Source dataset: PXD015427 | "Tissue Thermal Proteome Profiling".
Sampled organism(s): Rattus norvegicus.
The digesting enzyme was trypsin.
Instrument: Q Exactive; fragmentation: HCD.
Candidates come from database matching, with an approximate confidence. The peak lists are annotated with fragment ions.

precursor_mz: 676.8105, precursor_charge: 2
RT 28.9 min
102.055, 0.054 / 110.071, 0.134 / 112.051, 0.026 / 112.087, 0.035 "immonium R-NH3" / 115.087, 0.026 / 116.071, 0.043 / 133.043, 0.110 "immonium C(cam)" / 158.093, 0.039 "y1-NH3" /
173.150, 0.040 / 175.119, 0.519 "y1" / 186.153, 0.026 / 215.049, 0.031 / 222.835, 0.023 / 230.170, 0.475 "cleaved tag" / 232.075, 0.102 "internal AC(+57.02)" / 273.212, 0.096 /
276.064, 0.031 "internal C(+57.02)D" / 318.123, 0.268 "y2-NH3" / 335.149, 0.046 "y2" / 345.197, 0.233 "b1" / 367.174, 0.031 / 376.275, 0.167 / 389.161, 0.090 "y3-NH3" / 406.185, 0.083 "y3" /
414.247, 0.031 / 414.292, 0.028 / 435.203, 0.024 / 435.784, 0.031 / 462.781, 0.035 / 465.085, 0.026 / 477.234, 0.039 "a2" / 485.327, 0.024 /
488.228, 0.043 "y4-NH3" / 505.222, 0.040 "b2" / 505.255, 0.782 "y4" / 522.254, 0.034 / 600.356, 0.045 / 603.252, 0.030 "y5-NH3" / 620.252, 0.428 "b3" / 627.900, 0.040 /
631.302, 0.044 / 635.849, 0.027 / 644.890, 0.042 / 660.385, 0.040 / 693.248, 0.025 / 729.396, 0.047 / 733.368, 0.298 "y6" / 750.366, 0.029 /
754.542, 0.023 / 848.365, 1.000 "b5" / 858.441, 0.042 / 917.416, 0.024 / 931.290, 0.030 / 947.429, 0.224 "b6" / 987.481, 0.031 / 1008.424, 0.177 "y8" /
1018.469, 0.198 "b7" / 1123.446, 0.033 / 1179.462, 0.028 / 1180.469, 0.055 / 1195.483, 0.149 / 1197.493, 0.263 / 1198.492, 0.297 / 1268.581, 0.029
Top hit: (+229.16)-DC(+57.02)DLDVAC(+57.02)R (confidence 99%)
Mods: a TMT 6/10/11-plex tag on the N-terminus, carbamidomethylation on C2 and carbamidomethylation on C8; Elemental formula: C50[13C]4H90N15[15N]O20S2; Measured neutral mass: 1351.606 Da; Order taken from the database: L4-D5